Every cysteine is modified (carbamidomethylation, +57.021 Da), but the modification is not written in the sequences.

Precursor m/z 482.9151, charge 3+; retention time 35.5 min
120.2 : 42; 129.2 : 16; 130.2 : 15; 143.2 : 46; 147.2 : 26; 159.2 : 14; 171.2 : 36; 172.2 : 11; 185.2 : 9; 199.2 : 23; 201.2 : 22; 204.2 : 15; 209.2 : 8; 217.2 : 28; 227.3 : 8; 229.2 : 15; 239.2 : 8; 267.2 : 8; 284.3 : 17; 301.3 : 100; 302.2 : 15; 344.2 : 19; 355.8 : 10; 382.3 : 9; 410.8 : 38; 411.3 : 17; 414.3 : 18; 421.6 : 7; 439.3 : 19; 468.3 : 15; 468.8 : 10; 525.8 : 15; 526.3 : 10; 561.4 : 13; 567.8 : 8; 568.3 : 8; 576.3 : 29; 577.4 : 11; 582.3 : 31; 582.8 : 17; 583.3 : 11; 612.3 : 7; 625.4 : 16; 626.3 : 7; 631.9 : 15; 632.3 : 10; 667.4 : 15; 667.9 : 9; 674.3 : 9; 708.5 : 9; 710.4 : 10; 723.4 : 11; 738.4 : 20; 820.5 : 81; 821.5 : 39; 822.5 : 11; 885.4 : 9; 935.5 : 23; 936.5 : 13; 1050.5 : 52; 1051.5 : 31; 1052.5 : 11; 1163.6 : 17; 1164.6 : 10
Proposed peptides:
* LGLLDDPFHYEK (confidence 99%)
Mods: none | Mass error: +3.0 ppm | Explained intensity: 52% | Bonds covered: 10 of 11 | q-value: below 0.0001
Labelled peaks: 120.2 (imm(F)), 129.2 (y1-H2O), 143.2 (a2), 147.2 (y1), 171.2 (b2), 267.2 (b3-NH3), 284.3 (b3), 410.8 (y6^2+), 439.3 (y3), 468.3 (y7^2+), 525.8 (y8^2+), 576.3 (y4), 577.4 (y4 iso1), 582.3 (y9^2+), 667.4 (y11^2+), 723.4 (y5), 820.5 (y6), 821.5 (y6 iso1), 935.5 (y7), 936.5 (y7 iso1), 1050.5 (y8), 1051.5 (y8 iso1), 1163.6 (y9), 1164.6 (y9 iso1)

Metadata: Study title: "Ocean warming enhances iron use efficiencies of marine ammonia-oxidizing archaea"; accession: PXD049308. Source species: Nitrosopumilus maritimus SCM1. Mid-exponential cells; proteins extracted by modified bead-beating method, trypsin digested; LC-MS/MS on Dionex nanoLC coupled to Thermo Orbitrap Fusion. Recorded for this sample: strain: SCM1; material: whole cells; medium: trace metal clean medium with 1 mM ammonia. For digestion, trypsin was used. Instrument for these spectra: Orbitrap Fusion. Fragment m/z values are accurate only to about 0.5.